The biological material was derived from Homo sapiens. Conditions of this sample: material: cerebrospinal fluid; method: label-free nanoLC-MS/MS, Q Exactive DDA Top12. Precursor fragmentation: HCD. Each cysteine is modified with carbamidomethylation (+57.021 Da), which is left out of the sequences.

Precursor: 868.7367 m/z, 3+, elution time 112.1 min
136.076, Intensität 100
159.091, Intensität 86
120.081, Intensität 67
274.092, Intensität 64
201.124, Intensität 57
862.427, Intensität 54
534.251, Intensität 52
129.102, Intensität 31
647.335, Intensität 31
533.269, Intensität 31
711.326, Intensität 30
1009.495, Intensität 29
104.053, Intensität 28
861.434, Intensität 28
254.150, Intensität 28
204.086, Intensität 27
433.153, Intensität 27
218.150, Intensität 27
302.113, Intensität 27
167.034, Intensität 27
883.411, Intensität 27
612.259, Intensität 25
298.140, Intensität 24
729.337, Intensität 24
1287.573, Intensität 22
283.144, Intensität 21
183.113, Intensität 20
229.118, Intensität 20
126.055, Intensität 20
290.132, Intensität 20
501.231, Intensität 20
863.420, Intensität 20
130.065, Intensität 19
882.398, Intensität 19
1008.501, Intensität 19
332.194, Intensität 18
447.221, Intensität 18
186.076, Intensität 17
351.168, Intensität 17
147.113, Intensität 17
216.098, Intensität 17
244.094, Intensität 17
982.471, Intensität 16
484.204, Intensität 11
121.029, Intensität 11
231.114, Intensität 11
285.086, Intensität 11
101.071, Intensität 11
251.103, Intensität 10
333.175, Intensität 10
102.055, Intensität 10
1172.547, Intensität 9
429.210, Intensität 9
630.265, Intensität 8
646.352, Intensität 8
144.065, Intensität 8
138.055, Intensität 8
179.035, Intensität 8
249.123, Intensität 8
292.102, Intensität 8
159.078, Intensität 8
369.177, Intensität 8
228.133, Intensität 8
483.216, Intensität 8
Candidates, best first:
* EVSADQVATVMWDYFSQLSN[+0.9840]NAK: 55%
* EVSADQVATVMWDYFSQLSNN[+0.9840]AK: 45%
From protein: Apolipoprotein A-IV (APOA4, P06727) | Residues: 21-43 | Neutral mass: 2603.188 Da
Annotation (top candidate):
m/z 101.071: imm Q
m/z 102.055: a1
m/z 104.053: imm M
m/z 120.081: imm F
m/z 129.102: y1-H2O
m/z 136.076: imm Y
m/z 147.113: y1
m/z 159.078: int SA
m/z 159.091: imm W
m/z 201.124: a2
m/z 216.098: int SQ
m/z 218.150: y2
m/z 228.133: int QV
m/z 229.118: b2
m/z 231.114: int VM
m/z 244.094: int DQ
m/z 298.140: b3-H2O
m/z 302.113: int WD
m/z 332.194: y3
m/z 369.177: b4-H2O
m/z 429.210: y4-H2O
m/z 433.153: int MWD
m/z 447.221: y4
m/z 484.204: b5-H2O
m/z 534.251: y5
m/z 612.259: b6-H2O
m/z 630.265: b6
m/z 647.335: y6
m/z 711.326: b7-H2O
m/z 729.337: b7
m/z 862.427: y8
m/z 883.411: b9-H2O
m/z 982.471: b10-H2O
m/z 1009.495: y9
m/z 1172.547: y10
m/z 1287.573: y11